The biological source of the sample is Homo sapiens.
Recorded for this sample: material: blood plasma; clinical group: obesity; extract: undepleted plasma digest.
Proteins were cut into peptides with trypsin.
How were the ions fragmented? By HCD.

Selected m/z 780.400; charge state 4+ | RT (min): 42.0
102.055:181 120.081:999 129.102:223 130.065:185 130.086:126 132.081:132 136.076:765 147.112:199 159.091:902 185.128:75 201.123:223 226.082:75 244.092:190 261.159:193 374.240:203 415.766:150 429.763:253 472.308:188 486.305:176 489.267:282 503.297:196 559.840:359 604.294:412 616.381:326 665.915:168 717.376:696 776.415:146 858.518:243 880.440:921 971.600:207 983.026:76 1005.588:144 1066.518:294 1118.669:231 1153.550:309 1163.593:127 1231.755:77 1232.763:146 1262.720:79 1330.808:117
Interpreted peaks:
* 102.055 = imm E
* 120.081 = imm F
* 129.102 = y1-H2O
* 130.086 = y1-NH3
* 136.076 = imm Y
* 147.112 = y1
* 159.091 = imm W
* 185.128 = int. AL
* 226.082 = int. EN-H2O
* 244.092 = int. EN
* 261.159 = int. LF
* 374.240 = y3
* 429.763 = b7^2
* 486.305 = b8^2
* 489.267 = y4
* 559.840 = b9^2
* 604.294 = y5
* 616.381 = b10^2
* 665.915 = b11^2
* 717.376 = y6
* 858.518 = b7
* 880.440 = y7
* 971.600 = b8
* 983.026 = b16^2
* 1066.518 = y8
* 1118.669 = b9
* 1153.550 = y9
* 1231.755 = b10
* 1232.763 = b10+i
Rank 1: RKLEFALLFLVFDENESWYLDDNIK as its M+1 isotope
Match confidence: 65%
Close rivals: RKLEFALLFLVFDEN[Deamidated]ESWYLDDNIK (confidence 25%)
Either deamidation, or the instrument picked a heavier isotope.
Protein's organism: Homo sapiens